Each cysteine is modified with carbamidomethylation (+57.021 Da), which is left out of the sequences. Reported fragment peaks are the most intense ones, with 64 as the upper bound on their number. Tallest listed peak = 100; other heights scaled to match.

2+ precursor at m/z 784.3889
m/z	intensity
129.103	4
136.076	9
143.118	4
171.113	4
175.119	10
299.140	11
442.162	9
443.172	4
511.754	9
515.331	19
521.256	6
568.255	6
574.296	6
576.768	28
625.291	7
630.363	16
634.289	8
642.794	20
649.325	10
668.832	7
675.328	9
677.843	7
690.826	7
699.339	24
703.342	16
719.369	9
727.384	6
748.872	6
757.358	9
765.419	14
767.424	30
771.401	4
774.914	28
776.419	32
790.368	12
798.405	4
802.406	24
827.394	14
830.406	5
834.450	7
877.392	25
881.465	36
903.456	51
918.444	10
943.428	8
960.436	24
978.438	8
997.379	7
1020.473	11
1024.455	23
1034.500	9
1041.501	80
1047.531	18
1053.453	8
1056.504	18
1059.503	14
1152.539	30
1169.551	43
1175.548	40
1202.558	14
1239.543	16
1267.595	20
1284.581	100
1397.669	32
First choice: AVIDQCNHDNILR
Confidence: 0.99
Modified residues: only the fixed ones; Calculated mass: 1566.7573 Da; Cleavages seen: 10 of 12; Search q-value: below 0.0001; Protein's organism: Homo sapiens
Assignments: 1284.58 -> y10 | 1041.50 -> y8 | 1169.55 -> y9 | 881.47 -> y7 | 1397.67 -> y11 | 767.42 -> y6 | 1152.54 -> y9-NH3 | 576.77 -> y9-NH3++ | 699.34 -> y11++ | 1024.46 -> y8-NH3 | 642.79 -> y10++ | 515.33 -> y4 | 630.36 -> y5 | 175.12 -> y1 | 1053.45 -> b9 | 634.29 -> y10-NH3++ | 690.83 -> y11-NH3++ | 748.87 -> y12++ | 521.26 -> y8++ | 171.11 -> b2 | 143.12 -> a2

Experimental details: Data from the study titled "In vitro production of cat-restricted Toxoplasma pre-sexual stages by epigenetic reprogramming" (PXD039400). Species in the dataset: Homo sapiens and Toxoplasma gondii RH. Sample conditions: strain: RH AP2XII-1 mAID / AP2XI-2 mAID; material: infected human foreskin fibroblast cells; genotype: AP2XII-1 and AP2XI-2 conditional double knockdown (auxin-inducible degron); treatment: indole-3-acetic acid (AP2 depletion); time: 48 h; medium: DMEM with 10% fetal bovine serum. Peptides were produced with trypsin as the protease. Measurements were performed with Q Exactive HF as the instrument.